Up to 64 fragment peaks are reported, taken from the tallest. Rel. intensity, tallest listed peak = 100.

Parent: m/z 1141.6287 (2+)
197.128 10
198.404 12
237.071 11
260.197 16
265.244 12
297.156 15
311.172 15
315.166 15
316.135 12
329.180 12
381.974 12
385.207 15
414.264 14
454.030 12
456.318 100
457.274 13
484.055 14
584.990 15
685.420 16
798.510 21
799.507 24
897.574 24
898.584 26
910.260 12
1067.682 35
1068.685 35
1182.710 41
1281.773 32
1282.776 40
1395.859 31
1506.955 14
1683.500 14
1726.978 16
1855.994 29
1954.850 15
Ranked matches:
#1 VGGTIEDSELVDGLVLTQPVIK [fairly high]
Modifications: none; Monoisotopic mass: 2281.2417 Da; Intensity explained: 60%; Backbone bonds with an ion: 9 of 21; Order taken from the database: V1-T4, I5-L10, G13-L14, T17-Q18, P19-V20, I21-K22
Ion assignments:
260.197 y2+
456.318 y4+
685.420 y6+
798.510 y7+
897.574 y8+
1067.682 y10+
1182.710 y11+
1281.773 y12+
315.166 b4+
297.156 b4-H2O+
197.128 int(PV)
329.180 int(GGTI)
385.207 int(LVDG)
898.584 y8+ isotope
1068.685 y10+ isotope
1282.776 y12+ isotope

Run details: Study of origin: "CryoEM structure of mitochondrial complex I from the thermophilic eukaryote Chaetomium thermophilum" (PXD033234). Organism(s): Thermochaetoides thermophila. Recorded for this sample: material: purified mitochondrial complex I. enzyme=trypsin. Instrument: Orbitrap Fusion Lumos (fragmentation by HCD).